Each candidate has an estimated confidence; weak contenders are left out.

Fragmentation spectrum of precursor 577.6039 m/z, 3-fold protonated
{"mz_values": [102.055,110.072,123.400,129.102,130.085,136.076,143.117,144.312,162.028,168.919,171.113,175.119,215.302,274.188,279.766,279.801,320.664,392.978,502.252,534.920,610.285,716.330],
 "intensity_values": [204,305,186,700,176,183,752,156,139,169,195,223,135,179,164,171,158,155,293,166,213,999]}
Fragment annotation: y1 at 175.119 | y2 at 274.188 | y7^2 at 502.252 | y9^2 at 610.285 | y11^2 at 716.330 | b2 at 171.113 | a2 at 143.117 | imm. E at 102.055
Peptide call: GLEPDTDWEEREVR
Conf.: fairly confident, 90%
Not ruled out: none
Modifications: none
Formula: C73H111N21O28
Theoretical neutral mass: 1729.7907 Da
Bonds covered: 6 of 13
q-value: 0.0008
Protein match: Aquaporin-2 (AQP2, P41181)
Order not fixed by the main ion series: G1-L2, P4-D5, T6-D7, W8-E12

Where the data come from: Sample origin: Homo sapiens. Protease used: trypsin. Acquisition was done on Q Exactive HF.